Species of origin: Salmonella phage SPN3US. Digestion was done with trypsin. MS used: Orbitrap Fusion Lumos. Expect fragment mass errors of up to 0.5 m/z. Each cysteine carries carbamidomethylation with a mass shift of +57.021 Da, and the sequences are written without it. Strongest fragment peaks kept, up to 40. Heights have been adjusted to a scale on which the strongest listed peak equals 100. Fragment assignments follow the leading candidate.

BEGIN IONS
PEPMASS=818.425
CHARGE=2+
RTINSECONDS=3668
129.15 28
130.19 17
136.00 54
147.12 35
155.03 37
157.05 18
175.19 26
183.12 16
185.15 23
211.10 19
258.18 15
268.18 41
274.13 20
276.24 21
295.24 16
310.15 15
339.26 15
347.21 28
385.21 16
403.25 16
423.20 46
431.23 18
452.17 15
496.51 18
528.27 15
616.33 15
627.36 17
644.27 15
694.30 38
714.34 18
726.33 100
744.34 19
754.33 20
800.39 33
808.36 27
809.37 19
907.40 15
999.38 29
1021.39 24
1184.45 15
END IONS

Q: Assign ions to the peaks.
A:
- y1, 147.12
- y2, 276.24
- y3, 347.21
- y7, 808.36
- y8, 907.40
- y9, 1021.39
- y10, 1184.45
- y13^2, 726.33
- b2, 185.15
- b4, 339.26
- b5, 452.17
- y1-H2O, 129.15
- y2-H2O, 258.18
- y6-NH3, 644.27
- a2, 157.05
- imm. Y, 136.00

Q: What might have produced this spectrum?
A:
#1 IAPGLYNVM[Oxidation]NSIAEK	almost certain, 99%

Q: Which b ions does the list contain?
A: b2, b4 and b5.

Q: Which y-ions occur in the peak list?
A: y1, y2, y3, y7, y8, y9, y10 and y13.

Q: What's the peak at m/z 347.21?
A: m/z 347.21 is assigned as y3, that is, the last 3 residues (AEK), charge 1+.